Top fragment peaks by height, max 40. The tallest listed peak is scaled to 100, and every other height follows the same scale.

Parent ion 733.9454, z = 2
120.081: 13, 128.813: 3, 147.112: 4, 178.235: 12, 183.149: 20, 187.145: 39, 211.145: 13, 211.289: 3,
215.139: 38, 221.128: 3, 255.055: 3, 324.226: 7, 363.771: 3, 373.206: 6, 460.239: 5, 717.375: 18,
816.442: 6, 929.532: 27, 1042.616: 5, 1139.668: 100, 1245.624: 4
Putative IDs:
1) TIIPILVGSLSPEK	near certain, 99%
Elemental formula: C68H119N15O20 | Calculated monoisotopic mass: 1465.8756 Da | Error: +0.5 ppm | Share of listed intensity explained: 87% | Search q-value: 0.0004 | Protein's organism: Trichoplusia ni | Precursor neutral mass: 1465.876 Da | Peptide ends: one end was not made by the enzyme
Peak labels: 147.112 y1; 183.149 int(IP-CO); 187.145 a2; 211.145 int(IP); 215.139 b2; 324.226 int(IIP); 373.206 y3; 460.239 y4; 717.375 y7; 816.442 y8; 929.532 y9; 1042.616 y10; 1139.668 y11

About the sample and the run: The study's record names Spodoptera frugiperda and Trichoplusia ni. The sample: strain: High Five; material: cells; extract: tryptic peptides, high pH reversed-phase prefractionated; method: MaxQuant Andromeda peak list, HCD FTMS. Digest: trypsin. Multiply charged fragments may be listed at their singly charged m/z, since the data were charge-deconvoluted.